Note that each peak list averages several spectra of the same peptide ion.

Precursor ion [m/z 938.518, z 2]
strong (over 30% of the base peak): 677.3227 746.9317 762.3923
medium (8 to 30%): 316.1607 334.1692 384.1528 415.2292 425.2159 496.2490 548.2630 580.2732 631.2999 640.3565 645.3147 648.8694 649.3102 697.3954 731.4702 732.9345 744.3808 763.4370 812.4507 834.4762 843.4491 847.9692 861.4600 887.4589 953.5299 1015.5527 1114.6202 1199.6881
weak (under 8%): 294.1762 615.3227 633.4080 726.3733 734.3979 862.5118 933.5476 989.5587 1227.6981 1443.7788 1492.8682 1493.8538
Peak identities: y_3 +MAY at 384.1528; y_5 +PV at 580.2732; y_6 +P at 677.3227; y_8 +PL at 887.4589; y_9 +K at 1015.5527; y_10 +V at 1114.6202; y_11 +L at 1227.6981; y_13 +DT at 1443.7788; b_3 +VFS at 334.1692; b_5 +VD at 548.2630; b_6 +T at 649.3102; b_7 +L at 762.3923; b_8 +V at 861.4600; b_9 +K at 989.5587; b_11 +PL at 1199.6881; b_12²⁺ +P at 648.8694; b_13²⁺ +P at 697.3954; b_14 +V at 1492.8682; b_14²⁺ at 746.9317; b_15²⁺ +M at 812.4507; b_16²⁺ +A at 847.9692; b_3-H2O at 316.1607; b_4-H2O at 415.2292; b_6-H2O at 631.2999; b_7-H2O at 744.3808; b_8-H2O at 843.4491; b_12-NH3²⁺ at 640.3565; a_7 at 734.3979; int. PPV at 294.1762; int. PPVM at 425.2159; int. PPVMA at 496.2490; b_14 isotope at 1493.8538
Peptide call: VFSVDTLVKPLPPVMAY
Confidence: secure, 99%
Modified residues: none
Intensity explained: 85%
Cleavages seen: 13 of 16

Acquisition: The material is from Zea mays. The data were collected using CID fragmentation.